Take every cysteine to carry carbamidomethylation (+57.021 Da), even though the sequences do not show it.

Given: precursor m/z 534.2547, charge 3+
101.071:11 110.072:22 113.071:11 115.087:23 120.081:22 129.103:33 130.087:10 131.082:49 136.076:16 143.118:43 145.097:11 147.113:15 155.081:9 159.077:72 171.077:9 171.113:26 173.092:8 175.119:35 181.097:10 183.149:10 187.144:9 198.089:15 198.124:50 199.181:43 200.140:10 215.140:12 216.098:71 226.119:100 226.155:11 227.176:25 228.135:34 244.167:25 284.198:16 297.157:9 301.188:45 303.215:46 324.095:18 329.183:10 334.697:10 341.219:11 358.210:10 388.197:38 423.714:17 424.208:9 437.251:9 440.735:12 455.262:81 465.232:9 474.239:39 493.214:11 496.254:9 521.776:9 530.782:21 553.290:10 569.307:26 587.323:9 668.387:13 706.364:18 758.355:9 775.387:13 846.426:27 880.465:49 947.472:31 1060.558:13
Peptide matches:
1. S[Phospho]GVATPQPDLHDKR 98%
Modifications: phosphorylation on S1
Bond coverage: 6 of 13
Neutral mass: 1599.742 Da
Residues whose order the peaks leave open: S1-V3, A4-T5, P6-Q7, P8-D9, L10-D12
Marked peaks: 101.071 Q immonium, 110.072 H immonium, 175.119 y1, 226.119 b3-H3PO4, 228.135 int. GVA, 297.157 b4-H3PO4, 303.215 y2, 324.095 b3, 329.183 int. GVAT, 334.697 y5++, 440.735 y7++, 496.254 y8-NH3++, 553.290 y9++, 668.387 y5, 880.465 y7

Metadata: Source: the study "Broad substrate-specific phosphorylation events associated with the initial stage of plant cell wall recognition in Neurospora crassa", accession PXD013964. organism=Neurospora crassa. Protease for the digest: trypsin. For these measurements the instrument was Q Exactive.